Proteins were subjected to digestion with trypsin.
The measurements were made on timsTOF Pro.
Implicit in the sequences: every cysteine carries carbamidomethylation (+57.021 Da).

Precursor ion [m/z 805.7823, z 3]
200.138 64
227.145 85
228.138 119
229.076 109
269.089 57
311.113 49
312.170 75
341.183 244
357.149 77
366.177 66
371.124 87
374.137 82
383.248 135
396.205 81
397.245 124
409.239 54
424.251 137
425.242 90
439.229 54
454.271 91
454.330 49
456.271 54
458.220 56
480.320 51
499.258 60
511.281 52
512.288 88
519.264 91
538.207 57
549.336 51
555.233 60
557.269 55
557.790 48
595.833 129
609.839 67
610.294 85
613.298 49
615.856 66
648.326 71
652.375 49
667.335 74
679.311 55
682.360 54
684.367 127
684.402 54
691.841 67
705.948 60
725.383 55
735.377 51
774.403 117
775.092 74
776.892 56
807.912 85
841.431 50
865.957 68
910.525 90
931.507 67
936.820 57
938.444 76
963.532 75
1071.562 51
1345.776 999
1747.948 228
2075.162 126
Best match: [Acetyl]-ALNLTINSSNPPLGALLTAEHVK (probable, 90%)
Mods: acetylation on the N-terminus | Formula: C107H179N29O34 | Monoisotopic mass: 2414.3169 Da | Error: +3.4 ppm | Intensity explained: 41% | Bond coverage: 8 of 22 | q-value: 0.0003 | Residues whose order the peaks leave open: A1-N3, T5-I6, N7-N10, P11-A15, T18-A19, H21-K23
Fragment ions: b3 (341.18) | int EHV (366.18) | y3 (383.25) | b4 (454.27) | y10-NH3 2+ (511.28) | y4 (512.29) | y12-H2O 2+ (615.86) | y6-NH3 (667.34) | y6 (684.37) | y17-NH3 2+ (865.96) | y8 (910.53) | y13 (1345.78) | y17 (1747.95) | y20 (2075.16)